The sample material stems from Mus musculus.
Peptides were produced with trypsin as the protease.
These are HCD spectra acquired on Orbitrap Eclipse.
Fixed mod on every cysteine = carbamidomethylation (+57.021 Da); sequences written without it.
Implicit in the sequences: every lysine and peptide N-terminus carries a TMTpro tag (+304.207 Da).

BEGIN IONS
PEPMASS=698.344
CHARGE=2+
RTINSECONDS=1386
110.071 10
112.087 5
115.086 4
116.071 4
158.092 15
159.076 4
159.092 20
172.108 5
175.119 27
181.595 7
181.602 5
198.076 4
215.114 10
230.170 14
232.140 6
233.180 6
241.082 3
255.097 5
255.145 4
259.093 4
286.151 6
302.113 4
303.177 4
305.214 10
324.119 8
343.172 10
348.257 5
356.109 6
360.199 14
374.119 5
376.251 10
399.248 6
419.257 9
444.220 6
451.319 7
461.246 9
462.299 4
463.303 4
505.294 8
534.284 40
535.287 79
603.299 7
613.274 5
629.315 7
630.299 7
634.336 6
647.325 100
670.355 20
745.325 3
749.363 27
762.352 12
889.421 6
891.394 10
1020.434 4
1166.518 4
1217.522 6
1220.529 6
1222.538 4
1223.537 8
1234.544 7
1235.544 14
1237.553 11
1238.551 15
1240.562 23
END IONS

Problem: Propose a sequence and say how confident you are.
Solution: AEEDWTGAGR
ID confidence: almost certain, 99%

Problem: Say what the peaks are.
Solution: 112.087 [Imm-R-NH3]; 158.092 [y1-NH3]; 159.076 [internal-TG]; 159.092 [Imm-W]; 175.119 [y1]; 215.114 [y2-NH3]; 232.140 [y2]; 241.082 [internal-EE-H2O]; 259.093 [internal-EE]; 286.151 [y3-NH3]; 302.113 [internal-DW]; 303.177 [y3]; 305.214 [whole tag]; 343.172 [y4-NH3]; 348.257 [a1]; 356.109 [internal-EED-H2O]; 360.199 [y4]; 374.119 [internal-EED]; 376.251 [b1]; 444.220 [y5-NH3]; 461.246 [y5]; 505.294 [b2]; 629.315 [y6-H2O]; 630.299 [y6-NH3]; 634.336 [b3]; 647.325 [y6]; 745.325 [y7-NH3]; 749.363 [b4]; 762.352 [y7]; 891.394 [y8]; 1020.434 [y9]

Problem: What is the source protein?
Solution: Cytochrome P450 4V2 (Cyp4v2, Q9DBW0), residues 278 to 287 (shared; other genes: 1).

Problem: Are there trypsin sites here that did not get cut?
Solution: None.

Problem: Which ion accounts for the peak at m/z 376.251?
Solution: m/z 376.251 is identified as b1, representing the first residue (A), charge 1+.

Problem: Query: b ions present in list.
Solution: b1, b2, b3 and b4.